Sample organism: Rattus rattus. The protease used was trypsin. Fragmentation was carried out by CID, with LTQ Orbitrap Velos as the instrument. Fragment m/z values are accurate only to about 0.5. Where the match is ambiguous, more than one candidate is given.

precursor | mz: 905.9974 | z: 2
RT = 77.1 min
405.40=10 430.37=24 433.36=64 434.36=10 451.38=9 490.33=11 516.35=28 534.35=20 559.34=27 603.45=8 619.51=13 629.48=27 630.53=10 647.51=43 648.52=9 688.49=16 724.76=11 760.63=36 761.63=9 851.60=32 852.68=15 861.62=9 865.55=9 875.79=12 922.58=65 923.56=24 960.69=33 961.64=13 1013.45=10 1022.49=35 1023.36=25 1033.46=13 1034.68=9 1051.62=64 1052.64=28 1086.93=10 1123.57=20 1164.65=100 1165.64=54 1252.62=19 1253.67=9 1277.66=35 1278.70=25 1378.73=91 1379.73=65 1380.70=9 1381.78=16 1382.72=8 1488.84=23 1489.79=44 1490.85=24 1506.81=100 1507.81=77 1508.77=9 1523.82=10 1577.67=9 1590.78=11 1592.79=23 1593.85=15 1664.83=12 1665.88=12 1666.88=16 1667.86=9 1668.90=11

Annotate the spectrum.
430.37	y4
559.34	y5 +E
688.49	y6 +E
851.60	y7 +Y
922.58	y8 +A
1051.62	y9 +E
1164.65	y10 +L
1277.66	y11 +I
1378.73	y12 +T
433.36	b1 +(itraq8)-Q
534.35	b2 +T
647.51	b3 +I
760.63	b4 +L
960.69	b6 +EA
1252.62	b8 +YE
1381.78	b9 +E
1523.82	b11 +AA
516.35	b2-18
629.48	b3-18
1506.81	b11-17
405.40	a1
619.51	a3
861.62	a5
434.36	b1 M+1
648.52	b3 M+1
761.63	b4 M+1
852.68	y7 M+1
923.56	y8 M+1
961.64	b6 M+1
1052.64	y9 M+1
1165.64	y10 M+1
1253.67	b8 M+1
1278.70	y11 M+1
1379.73	y12 M+1
1382.72	b9 M+1
1507.81	b11-17 M+1

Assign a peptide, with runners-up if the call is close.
{"(itraq8)-QTILEAYEEAALR": "almost certain"}

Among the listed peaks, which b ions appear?
b1, b2, b3, b4, b6, b8, b9 and b11.

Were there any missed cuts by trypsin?
Zero.

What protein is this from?
Zinc finger translocation associated (Zfta, F1LWF3, Rattus norvegicus), residues 637 to 649; number of other genes with the same peptide: 1.